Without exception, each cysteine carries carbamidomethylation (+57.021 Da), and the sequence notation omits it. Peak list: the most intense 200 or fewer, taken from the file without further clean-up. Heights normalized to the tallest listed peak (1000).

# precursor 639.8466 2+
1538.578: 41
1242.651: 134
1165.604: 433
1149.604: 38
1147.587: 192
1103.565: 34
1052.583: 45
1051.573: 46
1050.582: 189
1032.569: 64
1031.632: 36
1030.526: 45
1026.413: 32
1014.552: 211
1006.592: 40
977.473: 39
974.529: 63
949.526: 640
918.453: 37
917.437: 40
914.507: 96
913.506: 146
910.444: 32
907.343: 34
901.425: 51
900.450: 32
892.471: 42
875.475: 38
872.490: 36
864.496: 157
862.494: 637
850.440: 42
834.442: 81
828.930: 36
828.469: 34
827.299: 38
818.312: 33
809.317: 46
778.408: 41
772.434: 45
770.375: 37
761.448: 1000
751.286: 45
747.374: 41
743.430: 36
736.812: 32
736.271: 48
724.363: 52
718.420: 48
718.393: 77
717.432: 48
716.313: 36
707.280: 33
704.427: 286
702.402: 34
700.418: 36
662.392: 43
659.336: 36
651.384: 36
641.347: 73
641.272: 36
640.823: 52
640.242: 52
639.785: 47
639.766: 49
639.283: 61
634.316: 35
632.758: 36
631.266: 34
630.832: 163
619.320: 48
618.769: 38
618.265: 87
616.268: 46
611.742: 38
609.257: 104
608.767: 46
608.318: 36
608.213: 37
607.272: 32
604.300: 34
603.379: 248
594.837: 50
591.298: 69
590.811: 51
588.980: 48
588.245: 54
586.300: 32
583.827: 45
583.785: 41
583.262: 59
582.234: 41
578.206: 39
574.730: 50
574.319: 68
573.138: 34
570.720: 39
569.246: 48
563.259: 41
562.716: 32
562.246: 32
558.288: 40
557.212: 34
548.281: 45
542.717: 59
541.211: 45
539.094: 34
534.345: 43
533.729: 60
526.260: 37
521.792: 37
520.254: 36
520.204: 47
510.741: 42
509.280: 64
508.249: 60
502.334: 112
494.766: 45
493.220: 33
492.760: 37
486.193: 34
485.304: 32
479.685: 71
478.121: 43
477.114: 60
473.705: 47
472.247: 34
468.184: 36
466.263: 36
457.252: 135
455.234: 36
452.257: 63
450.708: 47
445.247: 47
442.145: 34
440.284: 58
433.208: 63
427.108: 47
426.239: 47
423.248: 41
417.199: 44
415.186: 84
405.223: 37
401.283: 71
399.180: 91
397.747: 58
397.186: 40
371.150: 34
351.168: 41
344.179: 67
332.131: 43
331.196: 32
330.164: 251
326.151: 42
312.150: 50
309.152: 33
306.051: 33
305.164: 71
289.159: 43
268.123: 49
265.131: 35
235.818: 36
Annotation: y7 at 761.448, y9 at 949.526, y8 at 862.494, y11 at 1165.604, y6 at 704.427, b3 at 330.164, y5 at 603.379, y11-18 at 1147.587, y10 at 1050.582, precursor-18^2 at 630.832, y4 at 502.334, y3 at 401.283, y10-18 at 1032.569, b3-18 at 312.150, b4 at 417.199, y9-18^2 at 466.263, y7-18 at 743.430, y4-17 at 485.304
Candidate sequences:
1) LDTSTGTTTLLR | firm, 99%
Modifications: none
Chemical formula: C53H95N15O21
Monoisotopic mass: 1277.6827 Da
Precursor error: -3.2 ppm
Explained intensity: 39%
Cleavages seen: 9 of 11
From protein: LDL receptor related protein 1 (LOC116065906, A0A8D0DF55)
Location: 766-777

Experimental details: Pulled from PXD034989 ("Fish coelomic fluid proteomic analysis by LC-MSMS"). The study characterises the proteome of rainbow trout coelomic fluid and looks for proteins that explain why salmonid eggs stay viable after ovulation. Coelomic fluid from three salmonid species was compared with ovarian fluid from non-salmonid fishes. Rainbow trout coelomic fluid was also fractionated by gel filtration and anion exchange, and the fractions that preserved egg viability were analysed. Digestion of the proteins employed trypsin. Instrument of acquisition: timsTOF Pro.